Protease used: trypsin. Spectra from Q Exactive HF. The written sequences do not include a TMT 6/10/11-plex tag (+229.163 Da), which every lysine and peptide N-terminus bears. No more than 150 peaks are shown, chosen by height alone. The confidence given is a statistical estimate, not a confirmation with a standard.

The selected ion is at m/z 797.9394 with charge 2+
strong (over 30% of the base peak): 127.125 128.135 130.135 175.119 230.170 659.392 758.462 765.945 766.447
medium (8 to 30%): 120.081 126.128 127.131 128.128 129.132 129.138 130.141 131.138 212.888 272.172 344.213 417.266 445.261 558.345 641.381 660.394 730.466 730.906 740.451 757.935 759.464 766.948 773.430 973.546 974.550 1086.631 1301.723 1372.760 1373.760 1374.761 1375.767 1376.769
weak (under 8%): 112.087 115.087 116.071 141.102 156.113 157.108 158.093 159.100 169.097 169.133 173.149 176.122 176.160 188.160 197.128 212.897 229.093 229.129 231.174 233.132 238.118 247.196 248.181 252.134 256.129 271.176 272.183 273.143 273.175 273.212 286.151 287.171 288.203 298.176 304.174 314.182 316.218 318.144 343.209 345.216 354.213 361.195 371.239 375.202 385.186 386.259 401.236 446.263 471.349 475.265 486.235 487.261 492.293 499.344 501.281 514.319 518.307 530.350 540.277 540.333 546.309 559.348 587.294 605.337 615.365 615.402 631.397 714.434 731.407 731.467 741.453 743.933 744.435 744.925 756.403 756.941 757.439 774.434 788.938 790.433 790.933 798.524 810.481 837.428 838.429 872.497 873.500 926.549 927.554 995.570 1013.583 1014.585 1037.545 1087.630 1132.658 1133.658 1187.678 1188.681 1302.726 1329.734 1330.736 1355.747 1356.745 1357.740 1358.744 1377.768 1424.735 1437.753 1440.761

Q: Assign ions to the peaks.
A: [(175.119, "y1 +R"), (288.203, "y2 +L"), (837.428, "y7"), (1037.545, "y9 +TV"), (344.213, "b1 +N"), (445.261, "b2 +T"), (558.345, "b3 +I"), (659.392, "b4 +T"), (758.462, "b5 +V"), (926.549, "b7 +PA"), (1013.583, "b8 +S"), (157.108, "y1-H2O"), (158.093, "y1-NH3"), (271.176, "y2-NH3"), (371.239, "y3-CH4SO"), (518.307, "y4-CH4SO"), (605.337, "y5-CH4SO"), (773.430, "y7-CH4SO"), (872.497, "y8-CH4SO"), (973.546, "y9-CH4SO"), (1086.631, "y10-CH4SO"), (1187.678, "y11-CH4SO"), (540.333, "b3-H2O"), (641.381, "b4-H2O"), (740.451, "b5-H2O"), (995.570, "b8-H2O"), (316.218, "a1"), (417.266, "a2"), (530.350, "a3"), (631.397, "a4"), (730.466, "a5"), (765.945, "prec-CH4SO++"), (788.938, "prec-H2O++"), (238.118, "int PAS-H2O"), (256.129, "int PAS"), (298.176, "int TVP"), (112.087, "imm. R-NH3"), (120.081, "imm. F"), (230.170, "tag ion"), (126.128, "tag reporter"), (127.125, "tag reporter"), (127.131, "tag reporter"), (128.128, "tag reporter"), (128.135, "tag reporter"), (129.132, "tag reporter"), (129.138, "tag reporter"), (130.135, "tag reporter"), (130.141, "tag reporter"), (131.138, "tag reporter"), (176.122, "y1 isotope"), (231.174, "tag ion isotope"), (272.183, "y2-NH3 isotope"), (345.216, "b1 isotope"), (446.263, "b2 isotope"), (559.348, "b3 isotope"), (660.394, "b4 isotope"), (731.467, "a5 isotope"), (741.453, "b5-H2O isotope"), (759.464, "b5 isotope"), (766.447, "prec-CH4SO++ isotope"), (766.948, "prec-CH4SO++ 2nd isotope"), (774.434, "y7-CH4SO isotope"), (838.429, "y7 isotope"), (873.500, "y8-CH4SO isotope"), (927.554, "b7 isotope"), (974.550, "y9-CH4SO isotope"), (1014.585, "b8 isotope"), (1087.630, "y10-CH4SO isotope"), (1188.681, "y11-CH4SO isotope")]

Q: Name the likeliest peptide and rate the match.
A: NTITVPASFM(ox)LR, high, 99%

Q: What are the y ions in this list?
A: y1, y2, y7 and y9.

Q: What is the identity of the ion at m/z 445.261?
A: m/z 445.261 is b2: the first 2 residues (NT), charge 1+.

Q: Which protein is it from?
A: DDB1- and CUL4-associated factor 6 (DCAF6, A0A3Q2HBZ0), residues 909 to 920; the same sequence is also encoded elsewhere (other genes: 1).